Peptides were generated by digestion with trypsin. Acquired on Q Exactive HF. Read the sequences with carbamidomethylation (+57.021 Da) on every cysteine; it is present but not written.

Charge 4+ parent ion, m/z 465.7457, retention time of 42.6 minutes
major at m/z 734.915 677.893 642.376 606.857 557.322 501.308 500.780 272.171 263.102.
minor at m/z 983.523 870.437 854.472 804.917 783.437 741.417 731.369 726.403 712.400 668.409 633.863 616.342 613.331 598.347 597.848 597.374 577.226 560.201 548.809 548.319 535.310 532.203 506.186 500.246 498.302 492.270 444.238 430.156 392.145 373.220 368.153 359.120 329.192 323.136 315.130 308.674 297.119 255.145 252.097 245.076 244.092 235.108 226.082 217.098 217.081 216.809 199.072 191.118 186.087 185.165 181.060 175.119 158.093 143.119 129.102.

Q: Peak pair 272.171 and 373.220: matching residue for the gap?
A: Subtraction gives 101.049, which matches the residue mass of threonine (T) (101.048).

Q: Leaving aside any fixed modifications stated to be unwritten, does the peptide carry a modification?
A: No, none.

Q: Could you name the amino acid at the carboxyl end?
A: R, that is, arginine.

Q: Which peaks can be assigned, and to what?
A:
175.12,y1
272.17,y2
373.22,y3
616.34,y5
308.67,y5++
731.37,y6
444.24,y7++
500.78,y8++
557.32,y9++
606.86,y10++
642.38,y11++
677.89,y12++
734.92,y13++
263.10,b2
392.15,b3
506.19,b4
577.23,b5
158.09,y1-NH3
255.15,y2-NH3
870.44,y7-NH3
983.52,y8-NH3
492.27,y8-NH3++
548.32,y9-H2O++
548.81,y9-NH3++
597.85,y10-H2O++
598.35,y10-NH3++
633.86,y11-NH3++
726.40,y13-NH3++
560.20,b5-NH3
235.11,a2
186.09,NA internal
217.08,DE-CO internal
226.08,EN-H2O internal
244.09,EN internal
245.08,DE internal
297.12,ENA-H2O internal
315.13,ENA internal
359.12,DEN internal
430.16,DENA internal
498.30,IIRD internal
500.25,IRDD internal

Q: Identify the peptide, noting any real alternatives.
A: FDENAAVIIRDDKTPR (secure, 99%)

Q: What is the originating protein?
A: Large ribosomal subunit protein uL14 (rplN, Q8DS23), residues 79 to 94.

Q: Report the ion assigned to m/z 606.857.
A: The identity of the m/z 606.857 peak is y10++: the last 10 residues (VIIRDDKTPR), charge 2+.

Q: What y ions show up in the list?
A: y1, y2, y3, y5, y6, y7, y8, y9, y10, y11, y12 and y13.

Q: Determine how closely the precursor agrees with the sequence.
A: The calculated m/z is 465.7457, so the error is 0.0 ppm.